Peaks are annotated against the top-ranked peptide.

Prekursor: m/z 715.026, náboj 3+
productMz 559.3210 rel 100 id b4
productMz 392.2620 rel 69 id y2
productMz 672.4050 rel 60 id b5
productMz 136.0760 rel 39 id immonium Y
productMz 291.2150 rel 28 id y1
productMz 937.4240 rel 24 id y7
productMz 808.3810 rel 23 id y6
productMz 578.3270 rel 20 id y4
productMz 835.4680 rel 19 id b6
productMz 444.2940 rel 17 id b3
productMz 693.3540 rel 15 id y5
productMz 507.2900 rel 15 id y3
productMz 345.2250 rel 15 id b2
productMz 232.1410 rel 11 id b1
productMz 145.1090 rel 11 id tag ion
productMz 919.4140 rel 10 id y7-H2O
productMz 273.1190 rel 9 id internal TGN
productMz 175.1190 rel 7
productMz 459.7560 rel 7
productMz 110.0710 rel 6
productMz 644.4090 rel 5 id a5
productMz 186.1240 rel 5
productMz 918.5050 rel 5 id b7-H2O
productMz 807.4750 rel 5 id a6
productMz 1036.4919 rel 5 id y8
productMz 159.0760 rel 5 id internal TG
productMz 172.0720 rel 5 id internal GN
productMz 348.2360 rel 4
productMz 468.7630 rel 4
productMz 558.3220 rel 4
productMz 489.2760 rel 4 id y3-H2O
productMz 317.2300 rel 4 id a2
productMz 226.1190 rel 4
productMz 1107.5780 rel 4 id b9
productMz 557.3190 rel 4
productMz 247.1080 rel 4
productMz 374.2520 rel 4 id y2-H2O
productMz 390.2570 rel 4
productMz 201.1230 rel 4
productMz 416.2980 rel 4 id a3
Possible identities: {"(itraq4)-SIVDLYTGNVEDDADTK(itraq4)": "99%"}
Molecular formula: C86[13C]6H147N21[15N]2O35 | Calculated monoisotopic mass: 2142.0572 Da | Explained intensity: 90% | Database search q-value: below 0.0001 | Neutral mass: 2142.056 Da

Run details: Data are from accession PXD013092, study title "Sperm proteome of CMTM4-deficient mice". organism=Mus musculus. Conditions of this sample: material: sperm; itraq mix: Cmtm4 knockout and wild type. Cleavage enzyme: trypsin. Spectra were acquired on Q Exactive.